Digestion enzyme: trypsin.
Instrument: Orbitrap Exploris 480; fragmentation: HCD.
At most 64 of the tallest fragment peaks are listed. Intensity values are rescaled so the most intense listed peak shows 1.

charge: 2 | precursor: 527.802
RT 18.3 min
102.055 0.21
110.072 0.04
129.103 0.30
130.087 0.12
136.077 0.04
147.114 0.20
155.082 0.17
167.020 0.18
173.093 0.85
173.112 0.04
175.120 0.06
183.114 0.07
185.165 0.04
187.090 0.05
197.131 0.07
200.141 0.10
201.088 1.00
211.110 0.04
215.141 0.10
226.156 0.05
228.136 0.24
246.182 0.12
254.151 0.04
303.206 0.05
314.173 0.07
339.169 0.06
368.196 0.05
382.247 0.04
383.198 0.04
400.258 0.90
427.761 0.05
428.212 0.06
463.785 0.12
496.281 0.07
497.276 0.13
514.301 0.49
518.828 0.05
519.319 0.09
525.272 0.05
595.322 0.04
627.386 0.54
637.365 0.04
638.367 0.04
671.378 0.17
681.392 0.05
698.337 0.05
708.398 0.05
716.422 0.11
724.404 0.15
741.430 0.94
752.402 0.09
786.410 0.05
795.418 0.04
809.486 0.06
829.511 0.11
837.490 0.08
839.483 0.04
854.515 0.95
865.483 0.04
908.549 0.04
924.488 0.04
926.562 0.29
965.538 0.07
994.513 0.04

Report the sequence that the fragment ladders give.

The 2+ precursor at m/z 527.802 corresponds to a neutral mass of 1053.589 Da.

The y ladder begins at 19.018 (water plus a proton) and is read from the C-terminus:
y1 147.114: +128.096 = K
y2 246.182: +99.068 = V
y3 303.206: +57.024 = G
y4 400.258: +97.052 = P
y5 514.301: +114.043 = N
y6 627.386: +113.085 = L/I
y7 741.430: +114.044 = N
y8 854.515: +113.085 = L/I
From: last y ion; to: whole peptide (MH+); difference: 200.08 = possibly A + E, or C + P

b series read N-terminus first; origin at a proton (1.007):
b2 201.088: +200.081 = possibly A + E, or C + P
b3 314.173: +113.085 = L/I
b4 428.212: +114.039 = N
b(n) 752.402: +324.190 = an unread stretch
Last b ion to whole peptide (MH+, less water): 284.18 = possibly K + R

From these steps alone: <gap 200.081>LNLNPGVK. L stands for leucine or isoleucine, which have the same mass.

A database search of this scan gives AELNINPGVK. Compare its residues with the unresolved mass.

AE accounts for the 200.081 gap (calc. 200.080).
Total: 1053.582 Da calculated, 1053.589 Da from the precursor.

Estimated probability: 0.99
Fragment matches: 147.11 (y1 +K) | 246.18 (y2 +V) | 303.21 (y3 +G) | 400.26 (y4 +P) | 514.30 (y5 +N) | 627.39 (y6 +I) | 741.43 (y7 +N) | 854.52 (y8 +L) | 427.76 (y8(2+)) | 201.09 (b2 +AE) | 314.17 (b3 +L) | 428.21 (b4 +N) | 752.40 (b7 +INP) | 129.10 (y1-H2O) | 130.09 (y1-NH3) | 382.25 (y4-H2O) | 497.28 (y5-NH3) | 724.40 (y7-NH3) | 837.49 (y8-NH3) | 173.09 (a2) | 155.08 (internal PG) | 200.14 (internal LN-CO) | 228.14 (internal LN) | 254.15 (internal PGV) | 368.20 (internal NPGV) | 102.06 (E immonium)
Probable co-eluting peptide: KPLVELEVK/2 at m/z 527.83, with 226.16 (b2) | 716.42 (y6) | 809.49 (b7) | 829.51 (y7) | 908.55 (b8) | 926.56 (y8)